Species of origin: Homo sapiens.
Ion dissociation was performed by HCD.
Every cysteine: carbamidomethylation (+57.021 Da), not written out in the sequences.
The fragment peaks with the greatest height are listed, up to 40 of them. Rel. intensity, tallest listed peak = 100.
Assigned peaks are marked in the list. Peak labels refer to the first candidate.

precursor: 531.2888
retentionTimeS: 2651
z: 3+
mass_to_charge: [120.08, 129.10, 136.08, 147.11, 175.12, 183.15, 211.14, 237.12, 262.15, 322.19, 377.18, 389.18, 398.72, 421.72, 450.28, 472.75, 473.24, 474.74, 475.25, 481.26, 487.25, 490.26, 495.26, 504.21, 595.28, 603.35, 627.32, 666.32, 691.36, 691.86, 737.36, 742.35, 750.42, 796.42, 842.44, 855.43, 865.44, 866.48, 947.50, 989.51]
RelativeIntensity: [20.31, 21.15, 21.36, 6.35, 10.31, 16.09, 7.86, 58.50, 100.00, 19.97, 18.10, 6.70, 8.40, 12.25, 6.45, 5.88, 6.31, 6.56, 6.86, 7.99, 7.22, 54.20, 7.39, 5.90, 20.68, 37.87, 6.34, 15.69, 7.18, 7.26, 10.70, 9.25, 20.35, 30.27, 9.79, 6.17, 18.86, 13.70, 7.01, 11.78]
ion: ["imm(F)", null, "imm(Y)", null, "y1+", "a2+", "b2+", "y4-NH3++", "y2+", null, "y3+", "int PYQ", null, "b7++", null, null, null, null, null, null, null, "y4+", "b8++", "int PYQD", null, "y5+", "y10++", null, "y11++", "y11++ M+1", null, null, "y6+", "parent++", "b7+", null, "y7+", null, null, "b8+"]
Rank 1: PLKPYQDFIIDSR (0.99)
PTMs: none | Formula: C74H114N18O21 | Calculated mass: 1590.8406 Da | Precursor mass error: +2.5 ppm | Matched intensity: 72%